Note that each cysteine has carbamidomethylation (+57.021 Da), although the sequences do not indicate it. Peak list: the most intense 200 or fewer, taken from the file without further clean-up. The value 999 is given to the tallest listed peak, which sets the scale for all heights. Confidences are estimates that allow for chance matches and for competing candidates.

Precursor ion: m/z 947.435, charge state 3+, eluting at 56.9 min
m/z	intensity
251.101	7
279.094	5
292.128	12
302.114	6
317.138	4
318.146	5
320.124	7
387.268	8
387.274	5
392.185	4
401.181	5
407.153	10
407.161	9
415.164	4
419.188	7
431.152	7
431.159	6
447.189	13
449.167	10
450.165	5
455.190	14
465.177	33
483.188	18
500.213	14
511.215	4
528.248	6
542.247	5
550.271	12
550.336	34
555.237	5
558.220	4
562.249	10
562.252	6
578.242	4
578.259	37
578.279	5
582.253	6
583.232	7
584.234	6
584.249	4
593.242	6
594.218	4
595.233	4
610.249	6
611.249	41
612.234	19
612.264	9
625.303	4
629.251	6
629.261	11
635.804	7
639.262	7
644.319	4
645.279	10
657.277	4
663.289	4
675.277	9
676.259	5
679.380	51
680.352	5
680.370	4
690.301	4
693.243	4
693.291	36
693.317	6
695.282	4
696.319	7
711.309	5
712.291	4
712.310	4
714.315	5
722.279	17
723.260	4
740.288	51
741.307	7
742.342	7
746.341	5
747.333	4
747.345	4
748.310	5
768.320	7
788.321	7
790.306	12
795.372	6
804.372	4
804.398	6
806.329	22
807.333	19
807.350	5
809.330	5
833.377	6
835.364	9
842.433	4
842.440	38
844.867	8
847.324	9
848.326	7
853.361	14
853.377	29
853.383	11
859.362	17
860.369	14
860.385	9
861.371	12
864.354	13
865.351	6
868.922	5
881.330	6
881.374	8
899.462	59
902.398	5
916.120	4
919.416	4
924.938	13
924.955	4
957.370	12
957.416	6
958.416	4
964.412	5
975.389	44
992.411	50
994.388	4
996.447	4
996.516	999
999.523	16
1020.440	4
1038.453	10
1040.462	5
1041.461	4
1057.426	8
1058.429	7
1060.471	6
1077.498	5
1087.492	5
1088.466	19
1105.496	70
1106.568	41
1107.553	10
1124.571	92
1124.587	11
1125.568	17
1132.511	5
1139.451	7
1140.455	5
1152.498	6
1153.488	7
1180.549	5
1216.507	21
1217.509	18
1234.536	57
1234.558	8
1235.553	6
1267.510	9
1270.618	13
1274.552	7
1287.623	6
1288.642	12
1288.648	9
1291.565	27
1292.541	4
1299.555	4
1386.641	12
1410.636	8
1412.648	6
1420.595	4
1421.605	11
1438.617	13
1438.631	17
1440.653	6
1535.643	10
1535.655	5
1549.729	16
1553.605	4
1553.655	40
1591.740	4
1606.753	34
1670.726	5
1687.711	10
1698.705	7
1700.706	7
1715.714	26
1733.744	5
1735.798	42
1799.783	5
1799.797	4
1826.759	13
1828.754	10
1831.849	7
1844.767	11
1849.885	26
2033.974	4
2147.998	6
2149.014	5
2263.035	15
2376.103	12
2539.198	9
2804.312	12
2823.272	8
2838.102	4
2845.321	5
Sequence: WDYIDNGQIEGFDYQPGYEYVLR
Match confidence: high
Not ruled out: none found
PTMs: none
Intensity explained: 66%
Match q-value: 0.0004
Source protein: DUF4377 domain-containing protein (D1632_13640, A0A3M7LC77)
Position in protein: 20-42
Neutral mass: 2839.283 Da
Peak assignments: 292.128 [internal YQ], 302.114 [b2], 318.146 [internal PGY], 320.124 [internal GFD], 387.274 [y3], 392.185 [internal DYI], 407.153 [internal DYQ], 447.189 [internal PGYE], 449.167 [internal EGFD], 465.177 [b3], 483.188 [internal GFDY], 550.336 [y4], 578.259 [b4], 610.249 [internal PGYEY], 635.804 [y10-NH3++], 644.319 [y10++], 675.277 [b5-H2O], 679.380 [y5], 693.291 [b5], 693.317 [y11-NH3++], 790.306 [b6-NH3], 795.372 [y13-NH3++], 842.440 [y6], 847.324 [b7-NH3], 848.326 [b7-NH3 isotope], 864.354 [b7], 865.351 [b7 isotope], 899.462 [y7], 924.938 [y15++], 964.412 [a8], 975.389 [b8-NH3], 992.411 [b8], 996.516 [y8], 1077.498 [a9], 1087.492 [b9-H2O], 1088.466 [b9-NH3], 1105.496 [b9], 1106.568 [y9-H2O], 1107.553 [y9-NH3], 1124.571 [y9], 1125.568 [y9 isotope], 1234.536 [b10], 1270.618 [y10-NH3], 1287.623 [y10], 1291.565 [b11], 1410.636 [a12], 1421.605 [b12-NH3], 1438.631 [b12], 1535.643 [b13-H2O], 1549.729 [y12], 1553.655 [b13], 1606.753 [y13], 1698.705 [b14-H2O], 1735.798 [y14], 1826.759 [b15-H2O], 1831.849 [y15-NH3], 1844.767 [b15], 2033.974 [y17], 2147.998 [y18], 2149.014 [y18 isotope], 2263.035 [y19], 2376.103 [y20], 2539.198 [y21]

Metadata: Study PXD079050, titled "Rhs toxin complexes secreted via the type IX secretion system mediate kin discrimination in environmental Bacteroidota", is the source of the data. Organism of origin: Chryseobacterium nematophagum. Cleaved with trypsin. Spectra were acquired on timsTOF HT.